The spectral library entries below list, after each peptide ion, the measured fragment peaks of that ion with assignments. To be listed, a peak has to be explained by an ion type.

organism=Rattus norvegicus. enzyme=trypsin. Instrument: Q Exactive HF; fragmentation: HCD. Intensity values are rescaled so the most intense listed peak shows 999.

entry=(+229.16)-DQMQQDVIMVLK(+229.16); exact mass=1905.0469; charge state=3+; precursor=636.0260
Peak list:
101.071:86 (Imm-Q)
104.054:268 (Imm-M)
230.171:375 (cleaved tag)
372.154:74 (int(QQD))
376.276:991 (y1)
489.361:999 (y2)
587.271:49 (b3-NH3)
588.429:587 (y3)
604.298:438 (b3)
719.471:600 (y4)
732.359:467 (b4)
832.560:265 (y5)
860.414:64 (b5)
975.441:731 (b6)
1074.512:404 (b7)
1187.602:157 (b8)
//
Estimated confidence: confident